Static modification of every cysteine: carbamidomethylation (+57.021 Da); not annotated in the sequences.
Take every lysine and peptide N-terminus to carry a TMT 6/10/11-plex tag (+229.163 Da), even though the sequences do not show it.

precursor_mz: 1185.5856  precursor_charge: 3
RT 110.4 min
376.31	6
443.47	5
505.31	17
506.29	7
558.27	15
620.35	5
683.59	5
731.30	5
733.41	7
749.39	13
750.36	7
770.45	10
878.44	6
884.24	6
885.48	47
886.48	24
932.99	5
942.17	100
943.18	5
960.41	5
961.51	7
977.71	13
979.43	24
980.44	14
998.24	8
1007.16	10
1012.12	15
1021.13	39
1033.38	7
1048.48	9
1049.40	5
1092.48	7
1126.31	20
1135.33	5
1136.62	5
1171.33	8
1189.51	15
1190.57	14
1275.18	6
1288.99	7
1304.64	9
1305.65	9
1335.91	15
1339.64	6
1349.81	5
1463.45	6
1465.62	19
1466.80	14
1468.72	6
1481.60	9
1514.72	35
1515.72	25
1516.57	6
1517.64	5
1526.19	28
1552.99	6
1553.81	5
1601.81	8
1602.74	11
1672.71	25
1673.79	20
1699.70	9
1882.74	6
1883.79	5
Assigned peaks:
y1: 376.31
y2: 505.31
y2 13C: 506.29
b3: 558.27
y3: 620.35
y4-H2O: 731.30
b12^2: 733.41
y4: 749.39
y4 13C: 750.36
b5: 770.45
y5: 878.44
b6: 885.48
b6 13C: 886.48
b16-H2O^2: 932.99
b16^2: 942.17
y6-H2O: 961.51
b17^2: 977.71
y6: 979.43
y6 13C: 980.44
b18-H2O^2: 1012.12
b18^2: 1021.13
b7: 1048.48
b7 13C: 1049.40
y7: 1092.48
b20^2: 1126.31
y8: 1189.51
y8 13C: 1190.57
y9: 1304.64
y9 13C: 1305.65
y23^2: 1335.91
b24^2: 1339.64
b12: 1465.62
b12 13C: 1466.80
y11: 1514.72
y11 13C: 1515.72
b27^2: 1526.19
y12: 1601.81
y13: 1672.71
y13 13C: 1673.79
b16: 1882.74
b16 13C: 1883.79
Shortlist:
1) RGDVIDYSSSGVSTNDASPLDPITEEDEK | 99%
PTMs: only the fixed ones
Molecular formula: C144[13C]8H242N36[15N]2O59
Theoretical neutral mass: 3553.7313 Da
Precursor mass error: +1.0 ppm
Share of listed intensity explained: 82%
Bond coverage: 17 of 28
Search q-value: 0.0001
Protein: Kinase D-interacting substrate of 220 kDa (KIDINS220, Q9ULH0)
Location: 1454-1482
Measured neutral mass: 3553.735 Da

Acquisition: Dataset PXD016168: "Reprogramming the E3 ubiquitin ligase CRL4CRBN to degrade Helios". Sample source (organism): Homo sapiens. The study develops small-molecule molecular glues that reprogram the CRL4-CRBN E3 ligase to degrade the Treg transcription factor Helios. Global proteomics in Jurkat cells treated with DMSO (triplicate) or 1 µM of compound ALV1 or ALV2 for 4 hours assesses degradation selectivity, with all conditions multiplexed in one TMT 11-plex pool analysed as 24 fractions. Proteolysis was carried out with trypsin. Peptides were fragmented with CID and the spectra were recorded on Orbitrap Fusion Lumos. The fragment scans are low resolution (about ±0.5 m/z).